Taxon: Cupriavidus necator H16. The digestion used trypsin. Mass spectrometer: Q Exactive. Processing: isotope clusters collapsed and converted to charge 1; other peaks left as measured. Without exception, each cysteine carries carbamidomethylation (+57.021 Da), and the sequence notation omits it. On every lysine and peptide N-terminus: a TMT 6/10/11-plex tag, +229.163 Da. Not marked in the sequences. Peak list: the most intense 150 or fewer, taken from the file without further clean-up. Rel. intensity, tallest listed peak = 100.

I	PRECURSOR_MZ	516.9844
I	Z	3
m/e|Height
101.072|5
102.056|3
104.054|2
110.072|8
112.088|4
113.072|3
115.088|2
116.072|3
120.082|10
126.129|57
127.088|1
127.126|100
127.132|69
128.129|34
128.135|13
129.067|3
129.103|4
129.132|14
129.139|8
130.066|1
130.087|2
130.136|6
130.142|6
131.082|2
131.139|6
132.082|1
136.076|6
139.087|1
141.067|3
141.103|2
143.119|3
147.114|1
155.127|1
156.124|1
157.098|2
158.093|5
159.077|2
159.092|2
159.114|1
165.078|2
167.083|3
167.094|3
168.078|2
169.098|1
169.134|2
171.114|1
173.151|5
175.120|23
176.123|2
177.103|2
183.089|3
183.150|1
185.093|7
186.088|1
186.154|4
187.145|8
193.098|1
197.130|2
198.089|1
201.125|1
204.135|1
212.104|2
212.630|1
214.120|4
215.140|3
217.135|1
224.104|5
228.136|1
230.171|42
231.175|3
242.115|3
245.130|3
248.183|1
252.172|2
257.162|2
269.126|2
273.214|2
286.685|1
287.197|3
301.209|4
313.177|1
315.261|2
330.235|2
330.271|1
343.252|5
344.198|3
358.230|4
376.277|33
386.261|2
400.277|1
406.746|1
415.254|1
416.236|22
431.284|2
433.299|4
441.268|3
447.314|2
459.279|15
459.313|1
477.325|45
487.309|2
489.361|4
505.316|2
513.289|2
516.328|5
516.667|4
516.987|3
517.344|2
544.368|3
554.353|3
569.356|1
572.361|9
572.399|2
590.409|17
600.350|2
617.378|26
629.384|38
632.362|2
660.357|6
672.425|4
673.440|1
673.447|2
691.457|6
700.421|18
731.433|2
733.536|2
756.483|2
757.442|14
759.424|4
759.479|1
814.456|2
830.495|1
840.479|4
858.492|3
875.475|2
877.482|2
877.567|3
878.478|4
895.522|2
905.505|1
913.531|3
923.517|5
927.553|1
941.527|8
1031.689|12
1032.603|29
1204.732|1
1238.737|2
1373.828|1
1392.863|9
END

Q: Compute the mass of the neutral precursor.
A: 1547.931 Da, found by subtracting 1.00728 from the m/z and multiplying the difference by 3.

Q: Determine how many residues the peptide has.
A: The peptide is 12 residues long.

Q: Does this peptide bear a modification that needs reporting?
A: Nope.

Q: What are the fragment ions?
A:
- 126.129: tag reporter
- 127.126: tag reporter
- 127.132: tag reporter
- 128.129: tag reporter
- 128.135: tag reporter
- 129.132: tag reporter
- 129.139: tag reporter
- 130.136: tag reporter
- 130.142: tag reporter
- 131.139: tag reporter
- 186.088: internal GAG
- 230.171: cleaved tag
- 231.175: cleaved tag isotope
- 330.235: a2
- 358.230: b2
- 376.277: y1
- 431.284: a3
- 441.268: b3-H2O
- 459.279: b3
- 459.313: y2-H2O
- 477.325: y2
- 516.987: prec+++
- 544.368: a4
- 554.353: b4-H2O
- 572.361: b4
- 572.399: y3-H2O
- 590.409: y3
- 629.384: b5
- 672.425: a6
- 673.447: y4-H2O
- 691.457: y4
- 700.421: b6
- 757.442: b7
- 830.495: a8
- 840.479: b8-H2O
- 858.492: b8
- 941.527: b9-H2O

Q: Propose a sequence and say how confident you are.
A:
#1 GATLGAGTTLTK - firm, 99%

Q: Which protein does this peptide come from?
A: Bifunctional protein GlmU (glmU, Q0KF07), residues 414 to 425.

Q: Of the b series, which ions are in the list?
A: b2, b3, b4, b5, b6, b7 and b8.

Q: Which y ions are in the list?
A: y1, y2, y3 and y4.

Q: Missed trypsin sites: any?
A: No.